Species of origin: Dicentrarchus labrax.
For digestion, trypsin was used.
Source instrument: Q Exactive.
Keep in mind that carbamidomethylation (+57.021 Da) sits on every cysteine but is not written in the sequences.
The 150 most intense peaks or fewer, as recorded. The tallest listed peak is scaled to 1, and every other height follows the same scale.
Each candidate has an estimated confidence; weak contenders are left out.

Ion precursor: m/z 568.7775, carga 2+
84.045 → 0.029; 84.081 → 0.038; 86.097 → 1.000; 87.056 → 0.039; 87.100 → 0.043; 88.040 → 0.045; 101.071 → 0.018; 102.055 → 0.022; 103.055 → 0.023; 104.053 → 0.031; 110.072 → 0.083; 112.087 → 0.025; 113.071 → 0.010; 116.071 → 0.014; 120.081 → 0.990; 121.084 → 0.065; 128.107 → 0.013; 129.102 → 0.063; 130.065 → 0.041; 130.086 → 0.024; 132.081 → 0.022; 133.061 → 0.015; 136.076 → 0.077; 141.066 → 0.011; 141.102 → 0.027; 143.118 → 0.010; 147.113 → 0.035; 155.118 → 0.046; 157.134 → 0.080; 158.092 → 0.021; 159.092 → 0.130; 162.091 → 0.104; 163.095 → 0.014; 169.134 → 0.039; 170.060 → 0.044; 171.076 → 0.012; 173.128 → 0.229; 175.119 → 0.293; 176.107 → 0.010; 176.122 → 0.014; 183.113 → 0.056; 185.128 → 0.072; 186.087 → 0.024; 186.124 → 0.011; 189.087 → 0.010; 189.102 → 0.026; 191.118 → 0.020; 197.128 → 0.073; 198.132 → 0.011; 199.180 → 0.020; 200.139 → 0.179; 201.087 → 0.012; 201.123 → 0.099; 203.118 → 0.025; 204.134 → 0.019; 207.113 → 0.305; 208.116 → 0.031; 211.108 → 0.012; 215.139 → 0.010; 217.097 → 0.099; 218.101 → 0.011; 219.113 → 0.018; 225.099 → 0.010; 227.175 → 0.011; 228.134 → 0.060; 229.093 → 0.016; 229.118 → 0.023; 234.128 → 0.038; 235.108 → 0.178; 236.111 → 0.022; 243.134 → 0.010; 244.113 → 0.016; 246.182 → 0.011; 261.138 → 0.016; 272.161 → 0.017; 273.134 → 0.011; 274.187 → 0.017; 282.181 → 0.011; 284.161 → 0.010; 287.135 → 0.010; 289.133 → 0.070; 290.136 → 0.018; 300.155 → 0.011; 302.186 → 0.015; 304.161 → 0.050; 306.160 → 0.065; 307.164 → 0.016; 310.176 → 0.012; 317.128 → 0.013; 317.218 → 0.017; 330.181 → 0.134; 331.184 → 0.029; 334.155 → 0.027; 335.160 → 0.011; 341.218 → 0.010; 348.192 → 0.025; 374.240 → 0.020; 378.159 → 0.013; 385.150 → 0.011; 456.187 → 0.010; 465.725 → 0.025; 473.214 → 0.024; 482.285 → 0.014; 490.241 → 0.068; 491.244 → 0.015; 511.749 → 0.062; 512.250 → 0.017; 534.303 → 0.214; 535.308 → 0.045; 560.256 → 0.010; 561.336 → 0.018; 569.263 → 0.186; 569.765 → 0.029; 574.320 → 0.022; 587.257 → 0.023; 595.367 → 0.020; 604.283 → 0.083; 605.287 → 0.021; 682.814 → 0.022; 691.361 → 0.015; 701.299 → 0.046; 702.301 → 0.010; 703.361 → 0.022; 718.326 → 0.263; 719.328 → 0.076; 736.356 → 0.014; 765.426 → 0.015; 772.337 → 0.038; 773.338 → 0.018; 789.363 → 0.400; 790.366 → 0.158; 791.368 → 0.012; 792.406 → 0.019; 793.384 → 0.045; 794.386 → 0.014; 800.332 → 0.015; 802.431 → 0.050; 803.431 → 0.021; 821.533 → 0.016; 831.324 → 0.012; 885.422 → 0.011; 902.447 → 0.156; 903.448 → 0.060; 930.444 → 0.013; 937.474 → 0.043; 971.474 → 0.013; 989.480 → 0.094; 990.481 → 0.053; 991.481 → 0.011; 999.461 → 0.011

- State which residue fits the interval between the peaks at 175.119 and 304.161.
  Here the gap is 129.042, a match for glutamate (E) with its residue mass of 129.043.

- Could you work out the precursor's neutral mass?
  Neutral mass = 2 × (m/z − 1.00728) = 1135.540 Da.

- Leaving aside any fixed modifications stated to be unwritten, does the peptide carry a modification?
  The answer is no.

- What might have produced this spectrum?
  - FSLANNWER, very strong, 99%

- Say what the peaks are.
  84.045 Imm-E-H2O, 86.097 Imm-L/I, 87.056 Imm-N, 87.100 Imm-L/I iso1, 102.055 Imm-E, 112.087 Imm-R-NH3, 120.081 Imm-F, 121.084 Imm-F iso1, 157.134 internal LA-CO, 158.092 y1-NH3, 159.092 Imm-W, 173.128 internal SL-CO, 175.119 y1, 176.122 y1 iso1, 183.113 internal SL-H2O, 185.128 internal LA, 186.087 internal AN, 201.123 internal SL, 207.113 a2, 208.116 a2 iso1, 217.097 b2-H2O, 218.101 b2-H2O iso1, 229.093 internal NN, 235.108 b2, 236.111 b2 iso1, 272.161 internal SLA, 287.135 y2-NH3, 304.161 y2, 330.181 b3-H2O, 331.184 b3-H2O iso1, 348.192 b3, 473.214 y3-NH3, 490.241 y3, 491.244 y3 iso1, 587.257 y4-NH3, 604.283 y4, 605.287 y4 iso1, 701.299 y5-NH3, 702.301 y5-NH3 iso1, 718.326 y5, 719.328 y5 iso1, 772.337 y6-NH3, 773.338 y6-NH3 iso1, 789.363 y6, 790.366 y6 iso1, 791.368 y6 iso2, 885.422 y7-NH3, 902.447 y7, 903.448 y7 iso1, 971.474 y8-H2O, 989.480 y8, 990.481 y8 iso1, 991.481 y8 iso2

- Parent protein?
  UDP-glucuronosyltransferase (A0A8C4DCV4), residues 175 to 183; the same sequence is also encoded elsewhere (other genes: 3).

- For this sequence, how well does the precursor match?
  The calculated m/z comes out at 568.7778, for an error of -0.5 ppm.

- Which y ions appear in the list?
  y1, y2, y3, y4, y5, y6, y7 and y8.

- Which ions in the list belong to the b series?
  b2 and b3.